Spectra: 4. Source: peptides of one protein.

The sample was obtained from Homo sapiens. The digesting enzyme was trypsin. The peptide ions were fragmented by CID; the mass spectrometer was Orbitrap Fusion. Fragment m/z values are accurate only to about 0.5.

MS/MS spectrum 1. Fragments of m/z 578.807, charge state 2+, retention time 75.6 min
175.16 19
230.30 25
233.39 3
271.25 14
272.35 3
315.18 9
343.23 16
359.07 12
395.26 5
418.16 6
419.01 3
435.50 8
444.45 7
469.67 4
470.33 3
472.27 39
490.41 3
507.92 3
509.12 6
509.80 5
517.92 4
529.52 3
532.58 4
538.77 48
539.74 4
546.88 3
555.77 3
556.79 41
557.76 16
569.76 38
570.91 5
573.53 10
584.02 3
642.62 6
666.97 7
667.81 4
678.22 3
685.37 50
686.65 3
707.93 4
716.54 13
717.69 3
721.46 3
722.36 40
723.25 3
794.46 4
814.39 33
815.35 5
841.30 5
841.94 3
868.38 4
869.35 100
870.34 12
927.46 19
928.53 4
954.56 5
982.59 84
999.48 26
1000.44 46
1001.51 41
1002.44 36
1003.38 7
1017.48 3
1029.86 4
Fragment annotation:
175.16: y1 +R
435.50: y3 +FL
685.37: y5 +TC[+45.9877]
814.39: y6 +E
343.23: b1 +[+229.1629]-L
472.27: b2 +E
573.53: b3 +T
722.36: b4 +C[+45.9877]
869.35: b5 +F
982.59: b6 +L
271.25: y2-17
315.18: a1
444.45: a2
954.56: a6
569.76: prec-18^2
723.25: b4+i
815.35: y6+i
870.34: b5+i
Candidate sequences:
  [+229.1629]-LETC[+45.9877]FLR (high)

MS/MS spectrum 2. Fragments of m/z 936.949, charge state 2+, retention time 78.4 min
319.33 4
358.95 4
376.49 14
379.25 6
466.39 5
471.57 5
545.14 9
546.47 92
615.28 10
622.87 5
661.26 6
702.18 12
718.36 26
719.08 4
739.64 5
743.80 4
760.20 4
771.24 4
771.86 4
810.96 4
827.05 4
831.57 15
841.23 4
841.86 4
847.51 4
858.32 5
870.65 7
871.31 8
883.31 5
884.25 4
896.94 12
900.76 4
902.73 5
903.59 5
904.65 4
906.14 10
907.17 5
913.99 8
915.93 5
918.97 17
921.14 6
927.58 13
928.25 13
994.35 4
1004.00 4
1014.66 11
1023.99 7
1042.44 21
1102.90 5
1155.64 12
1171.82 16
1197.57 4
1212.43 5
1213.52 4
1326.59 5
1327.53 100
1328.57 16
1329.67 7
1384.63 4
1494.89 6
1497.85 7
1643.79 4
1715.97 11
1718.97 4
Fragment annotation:
376.49: y1 +K[+229.1629]
546.47: y3 +GI
718.36: y5 +GD
831.57: y6 +I
1171.82: y9 +PGW
1494.89: y12 +SC[+45.9877]S
379.25: b1 +[+229.1629]-C[+45.9877]
466.39: b2 +S
615.28: b3 +C[+45.9877]
702.18: b4 +S
1042.44: b7 +PGW
1155.64: b8 +I
1212.43: b9 +G
1327.53: b10 +D
1384.63: b11 +G
1497.85: b12 +I
471.57: y2-18
771.24: a5
928.25: prec-18^2
1213.52: b9+i
1328.57: b10+i
Candidate sequences:
  [+229.1629]-C[+45.9877]SC[+45.9877]SPGWIGDGIK[+229.1629] (high)

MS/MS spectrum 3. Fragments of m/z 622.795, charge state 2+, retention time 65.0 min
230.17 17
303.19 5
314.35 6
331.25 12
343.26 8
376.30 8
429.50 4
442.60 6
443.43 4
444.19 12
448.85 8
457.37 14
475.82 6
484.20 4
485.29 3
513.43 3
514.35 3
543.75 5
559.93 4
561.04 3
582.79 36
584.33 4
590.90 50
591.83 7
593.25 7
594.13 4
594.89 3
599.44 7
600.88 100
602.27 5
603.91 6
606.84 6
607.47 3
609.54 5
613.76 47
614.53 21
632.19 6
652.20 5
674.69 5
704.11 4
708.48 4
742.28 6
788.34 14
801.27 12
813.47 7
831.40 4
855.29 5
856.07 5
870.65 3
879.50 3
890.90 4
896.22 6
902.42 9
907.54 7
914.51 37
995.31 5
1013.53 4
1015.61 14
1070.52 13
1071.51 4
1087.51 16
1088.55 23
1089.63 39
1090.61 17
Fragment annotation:
652.20: y6
801.27: y7 +C[+45.9877]
914.51: y8 +L
444.19: b2 +[+229.1629]-TL
593.25: b3 +C[+45.9877]
742.28: b4 +C[+45.9877]
813.47: b5 +A
1013.53: b7 +TV
1070.52: b8 +G
448.85: y8-18^2
303.19: a1
331.25: y3 or b1
613.76: prec-18^2
1071.51: b8+i
Candidate sequences:
  [+229.1629]-TLC[+45.9877]C[+45.9877]ATVGR (high)

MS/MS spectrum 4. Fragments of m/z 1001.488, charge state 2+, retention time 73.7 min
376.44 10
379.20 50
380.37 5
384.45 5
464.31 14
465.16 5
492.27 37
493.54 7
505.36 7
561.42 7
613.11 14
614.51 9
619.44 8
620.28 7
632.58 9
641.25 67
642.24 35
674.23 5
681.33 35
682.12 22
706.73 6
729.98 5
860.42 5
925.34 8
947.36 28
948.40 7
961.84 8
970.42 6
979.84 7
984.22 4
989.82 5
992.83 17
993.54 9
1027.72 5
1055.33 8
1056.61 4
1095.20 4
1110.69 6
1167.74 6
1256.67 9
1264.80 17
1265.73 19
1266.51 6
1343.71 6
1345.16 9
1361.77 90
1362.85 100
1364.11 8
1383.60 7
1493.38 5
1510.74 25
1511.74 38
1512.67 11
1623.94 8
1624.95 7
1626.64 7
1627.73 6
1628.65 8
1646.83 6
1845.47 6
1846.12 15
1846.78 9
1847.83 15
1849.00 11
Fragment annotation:
376.44: y1 +K[+229.1629]
505.36: y2 +E
619.44: y3 +N
860.42: y5 +LQ
947.36: y6 +S
1110.69: y7 +Y
1167.74: y8 +G
1264.80: y9 +P
1361.77: y10 +P
681.33: y10^2
1510.74: y11 +C[+45.9877]
1623.94: y12 +I
379.20: b1 +[+229.1629]-C[+45.9877]
492.27: b2 +I
641.25: b3 +C[+45.9877]
1055.33: b7
1383.60: b10 +SLQ
1626.64: b12 +NE
1343.71: y10-18
464.31: a2
992.83: prec-18^2
380.37: b1+i
642.24: b3+i
948.40: y6+i
1624.95: y12+i
1627.73: b12+i
Candidate sequences:
  [+229.1629]-C[+45.9877]IC[+45.9877]PPGYSLQNEK[+229.1629] (high)

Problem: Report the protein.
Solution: Fibrillin-1 (FBN1, P35555).